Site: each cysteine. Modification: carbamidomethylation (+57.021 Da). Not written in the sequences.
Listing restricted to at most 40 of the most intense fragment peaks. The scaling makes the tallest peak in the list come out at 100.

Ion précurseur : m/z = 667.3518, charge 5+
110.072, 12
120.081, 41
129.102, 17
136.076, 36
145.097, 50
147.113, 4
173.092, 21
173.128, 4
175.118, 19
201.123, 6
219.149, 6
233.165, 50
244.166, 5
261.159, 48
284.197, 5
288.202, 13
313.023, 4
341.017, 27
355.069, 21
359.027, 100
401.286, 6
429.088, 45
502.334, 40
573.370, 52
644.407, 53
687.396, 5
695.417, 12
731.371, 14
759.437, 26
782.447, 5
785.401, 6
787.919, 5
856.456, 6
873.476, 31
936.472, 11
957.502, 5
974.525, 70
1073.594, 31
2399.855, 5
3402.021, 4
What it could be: {"TAYGPNGMNKMVINHLEKLFVTNDAATILR via the M+1 peak": "strong"}
PTMs: none
Formula: C147H239N41O43S2
Theoretical neutral mass: 3330.7217 Da
Protein match: T-complex protein 1 subunit theta (CCT8, P50990)
Residues: 45-74
Taxon: Homo sapiens
Neutral mass: 3331.723 Da (M+1 peak)
Stretches of unproven order: T1-A2, Y3-F20
Peak labels:
  175.118 y1
  288.202 y2
  401.286 y3
  502.334 y4
  573.370 y5
  644.407 y6
  759.437 y7
  873.476 y8
  974.525 y9
  1073.594 y10
  173.092 b2
  856.456 y8-NH3
  957.502 y9-NH3
  145.097 a2
  173.128 VT-CO internal
  201.123 VT internal
  233.165 LF-CO internal
  261.159 LF internal
  110.072 imm. H
  120.081 imm. F
  136.076 imm. Y

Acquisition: This one is from Homo sapiens. Peptides were produced with trypsin as the protease. Note that fragmentation was by HCD.